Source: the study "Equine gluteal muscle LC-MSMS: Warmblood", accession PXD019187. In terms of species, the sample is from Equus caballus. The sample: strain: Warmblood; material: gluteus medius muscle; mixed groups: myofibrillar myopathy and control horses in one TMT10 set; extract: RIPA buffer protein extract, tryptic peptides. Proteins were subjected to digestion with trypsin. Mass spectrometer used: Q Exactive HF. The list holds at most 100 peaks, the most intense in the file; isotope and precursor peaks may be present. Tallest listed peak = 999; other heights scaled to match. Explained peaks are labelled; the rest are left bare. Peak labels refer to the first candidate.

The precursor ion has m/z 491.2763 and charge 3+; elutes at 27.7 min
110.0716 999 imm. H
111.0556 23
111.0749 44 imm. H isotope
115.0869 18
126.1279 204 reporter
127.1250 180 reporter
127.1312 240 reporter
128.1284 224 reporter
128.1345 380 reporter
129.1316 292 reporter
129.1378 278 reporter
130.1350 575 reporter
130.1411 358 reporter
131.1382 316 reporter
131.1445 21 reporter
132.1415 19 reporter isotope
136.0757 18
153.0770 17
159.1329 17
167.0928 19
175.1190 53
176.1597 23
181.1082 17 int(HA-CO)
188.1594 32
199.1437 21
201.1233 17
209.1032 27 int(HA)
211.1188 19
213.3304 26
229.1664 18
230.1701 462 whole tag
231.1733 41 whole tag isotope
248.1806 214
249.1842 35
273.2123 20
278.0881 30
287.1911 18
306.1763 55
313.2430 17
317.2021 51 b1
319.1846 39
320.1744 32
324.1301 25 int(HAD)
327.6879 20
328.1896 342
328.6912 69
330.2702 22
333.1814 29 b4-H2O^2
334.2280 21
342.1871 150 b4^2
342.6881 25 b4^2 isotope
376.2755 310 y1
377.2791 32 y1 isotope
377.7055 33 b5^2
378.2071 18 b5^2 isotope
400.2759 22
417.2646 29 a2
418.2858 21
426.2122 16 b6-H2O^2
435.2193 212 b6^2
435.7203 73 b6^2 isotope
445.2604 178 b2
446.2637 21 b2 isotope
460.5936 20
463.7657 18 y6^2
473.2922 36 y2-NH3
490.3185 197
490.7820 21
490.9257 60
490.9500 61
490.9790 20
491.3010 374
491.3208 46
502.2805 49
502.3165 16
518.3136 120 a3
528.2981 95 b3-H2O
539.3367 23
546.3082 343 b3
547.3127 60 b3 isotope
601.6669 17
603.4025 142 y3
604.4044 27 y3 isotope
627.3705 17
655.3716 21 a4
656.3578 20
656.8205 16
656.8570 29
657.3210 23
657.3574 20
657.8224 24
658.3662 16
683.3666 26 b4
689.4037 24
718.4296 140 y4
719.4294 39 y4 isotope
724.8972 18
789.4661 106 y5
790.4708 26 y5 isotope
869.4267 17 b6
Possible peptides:
* [+229.1629]-SQTHADLNK[+229.1629] (high)
Modified residues: a TMT 6/10/11-plex tag on the N-terminus and a TMT 6/10/11-plex tag on K9
Molecular formula: C57[13C]8H108N16[15N]2O20
Calculated mass: 1470.8196 Da
Backbone bonds with an ion: 7 of 8
Protein's organism: Equus caballus
Observed mass: 1470.807 Da
Order not shown by the fragments: L7-N8